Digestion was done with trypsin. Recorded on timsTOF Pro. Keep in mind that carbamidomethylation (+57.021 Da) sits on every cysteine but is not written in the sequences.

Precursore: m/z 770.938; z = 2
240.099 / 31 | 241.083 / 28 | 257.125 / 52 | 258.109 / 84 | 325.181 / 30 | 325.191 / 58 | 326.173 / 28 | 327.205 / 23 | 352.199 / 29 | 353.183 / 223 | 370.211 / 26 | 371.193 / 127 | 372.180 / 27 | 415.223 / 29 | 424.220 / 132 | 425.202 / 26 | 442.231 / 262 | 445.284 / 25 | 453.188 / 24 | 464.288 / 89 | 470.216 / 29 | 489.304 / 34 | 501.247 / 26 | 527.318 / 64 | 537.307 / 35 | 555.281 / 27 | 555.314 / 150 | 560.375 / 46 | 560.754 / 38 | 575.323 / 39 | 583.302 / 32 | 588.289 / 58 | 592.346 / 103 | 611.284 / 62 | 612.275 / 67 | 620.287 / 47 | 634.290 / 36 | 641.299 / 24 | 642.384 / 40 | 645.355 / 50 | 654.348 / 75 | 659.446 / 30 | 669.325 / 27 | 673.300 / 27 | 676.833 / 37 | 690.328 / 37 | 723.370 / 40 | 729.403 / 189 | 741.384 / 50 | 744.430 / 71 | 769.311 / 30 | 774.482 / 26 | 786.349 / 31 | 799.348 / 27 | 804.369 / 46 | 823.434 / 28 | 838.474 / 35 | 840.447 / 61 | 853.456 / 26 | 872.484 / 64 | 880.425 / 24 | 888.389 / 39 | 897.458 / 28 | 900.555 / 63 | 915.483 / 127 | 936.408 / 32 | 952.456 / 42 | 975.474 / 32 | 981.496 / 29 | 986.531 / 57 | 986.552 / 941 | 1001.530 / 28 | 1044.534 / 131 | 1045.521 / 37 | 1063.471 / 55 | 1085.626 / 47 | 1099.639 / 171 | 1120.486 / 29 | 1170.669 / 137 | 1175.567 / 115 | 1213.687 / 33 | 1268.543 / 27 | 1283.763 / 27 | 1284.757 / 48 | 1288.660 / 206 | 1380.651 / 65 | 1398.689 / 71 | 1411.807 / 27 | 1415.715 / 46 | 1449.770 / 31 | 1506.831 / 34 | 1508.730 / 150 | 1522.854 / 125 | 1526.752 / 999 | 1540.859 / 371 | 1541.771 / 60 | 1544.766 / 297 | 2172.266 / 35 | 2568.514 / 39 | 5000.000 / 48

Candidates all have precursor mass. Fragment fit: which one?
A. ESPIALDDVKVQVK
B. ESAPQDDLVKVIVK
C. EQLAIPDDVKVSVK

The answer is EQLAIPDDVKVSVK, option C.

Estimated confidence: confident
Identified fragments: 986.552 [y9] | 1540.859 [precursor] | 442.231 [b4] | 353.183 [b3-H2O] | 1099.639 [y10] | 555.314 [b5] | 1170.669 [y11] | 424.220 [b4-H2O] | 371.193 [b3] | 258.109 [b2] | 654.348 [internal PDDVKV] | 527.318 [a5] | 560.375 [y5] | 642.384 [y12 2+] | 537.307 [b5-H2O] | 240.099 [b2-H2O] | 659.446 [y6] | 981.496 [b9] | 241.083 [b2-NH3] | 326.173 [internal IPD] | 1283.763 [y12] | 1411.807 [y13] | 555.281 [internal PDDVK] | 425.202 [b4-NH3]